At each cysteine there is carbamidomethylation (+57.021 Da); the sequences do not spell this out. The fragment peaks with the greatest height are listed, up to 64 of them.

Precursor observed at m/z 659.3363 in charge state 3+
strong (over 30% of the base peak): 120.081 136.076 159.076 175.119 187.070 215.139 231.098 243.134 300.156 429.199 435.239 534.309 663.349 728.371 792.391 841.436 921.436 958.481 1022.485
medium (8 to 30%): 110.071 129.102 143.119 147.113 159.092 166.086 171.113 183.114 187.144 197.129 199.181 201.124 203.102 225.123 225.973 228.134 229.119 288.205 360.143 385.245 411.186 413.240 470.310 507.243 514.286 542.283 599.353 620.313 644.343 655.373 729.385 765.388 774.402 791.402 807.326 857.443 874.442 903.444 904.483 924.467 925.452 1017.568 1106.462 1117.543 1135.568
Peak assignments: 175.119 [y1]; 288.205 [y2]; 435.239 [y3]; 534.309 [y4]; 663.349 [y5]; 792.391 [y6]; 921.436 [y7]; 1022.485 [y8]; 1135.568 [y9]; 774.402 [y13(2+)]; 187.070 [b2]; 300.156 [b3]; 429.199 [b4]; 542.283 [b5]; 841.436 [b8]; 470.310 [y4-CH4SO]; 599.353 [y5-CH4SO]; 857.443 [y7-CH4SO]; 958.481 [y8-CH4SO]; 411.186 [b4-H2O]; 159.076 [a2]; 514.286 [a5]; 143.119 [int(GL-CO)]; 171.113 [int(GL)]; 187.144 [int(LT-CO)]; 197.129 [int(LT-H2O)]; 201.124 [int(EV-CO)]; 203.102 [int(TE-CO)]; 215.139 [int(LT)]; 225.123 [int(LE-H2O)]; 229.119 [int(EV)]; 231.098 [int(TE)]; 243.134 [int(LE)]; 360.143 [int(TEE)]; 385.245 [int(GLLT)]; 413.240 [int(LEGL)]
Proposed peptide: DALELEGLLTEEEVM(ox)IR [secure]
Modifications: oxidation on M15
Calculated mass: 1974.9820 Da
Explained intensity: 69%
Bonds covered: 13 of 16
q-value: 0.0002
Neutral mass: 1974.987 Da
Order not fixed by the main ion series: D1-A2, E6-L8

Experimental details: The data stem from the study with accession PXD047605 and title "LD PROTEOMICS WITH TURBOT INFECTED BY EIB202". Species sampled: Scophthalmus maximus. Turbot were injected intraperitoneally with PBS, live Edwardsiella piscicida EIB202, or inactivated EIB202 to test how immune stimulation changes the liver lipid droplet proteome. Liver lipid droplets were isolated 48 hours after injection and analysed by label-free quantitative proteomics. Protease for the digest: trypsin. These are HCD spectra acquired on Q Exactive HF.